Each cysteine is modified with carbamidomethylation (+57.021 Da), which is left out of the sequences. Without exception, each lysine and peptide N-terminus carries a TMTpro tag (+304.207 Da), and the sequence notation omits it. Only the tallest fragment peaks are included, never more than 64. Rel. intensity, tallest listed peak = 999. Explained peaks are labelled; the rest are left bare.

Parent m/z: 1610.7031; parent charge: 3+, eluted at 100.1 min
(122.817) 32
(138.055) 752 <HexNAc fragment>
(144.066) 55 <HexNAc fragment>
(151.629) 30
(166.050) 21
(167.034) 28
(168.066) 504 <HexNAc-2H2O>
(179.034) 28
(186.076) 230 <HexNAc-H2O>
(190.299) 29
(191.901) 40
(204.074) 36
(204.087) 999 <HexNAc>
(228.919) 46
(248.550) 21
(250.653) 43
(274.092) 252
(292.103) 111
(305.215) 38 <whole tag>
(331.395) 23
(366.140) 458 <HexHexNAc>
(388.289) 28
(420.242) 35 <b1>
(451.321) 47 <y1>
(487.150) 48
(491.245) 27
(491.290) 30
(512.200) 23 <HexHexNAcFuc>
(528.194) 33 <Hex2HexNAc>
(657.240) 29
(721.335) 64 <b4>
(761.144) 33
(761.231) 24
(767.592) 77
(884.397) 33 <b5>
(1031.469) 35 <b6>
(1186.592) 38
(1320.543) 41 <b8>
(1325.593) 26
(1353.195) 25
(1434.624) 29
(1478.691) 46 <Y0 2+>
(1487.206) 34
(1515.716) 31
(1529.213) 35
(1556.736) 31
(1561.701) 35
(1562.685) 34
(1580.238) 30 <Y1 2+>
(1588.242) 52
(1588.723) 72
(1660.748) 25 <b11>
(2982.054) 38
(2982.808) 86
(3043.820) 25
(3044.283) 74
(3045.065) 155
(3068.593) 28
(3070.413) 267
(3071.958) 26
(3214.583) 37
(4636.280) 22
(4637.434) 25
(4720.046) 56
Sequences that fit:
- DEGDYFCELQVSGANPMSSNK, glycosylated (about 1874 Da of glycan, composition uncertain), 90%
Measured neutral mass: 4829.087 Da

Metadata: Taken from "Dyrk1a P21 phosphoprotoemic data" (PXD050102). Source species: Mus musculus. The sample: material: whole brain; time: postnatal day 21; extract: phosphopeptide immunoaffinity enrichment. Peptides were generated by digestion with trypsin. Spectra from Orbitrap Fusion, fragmentation method HCD.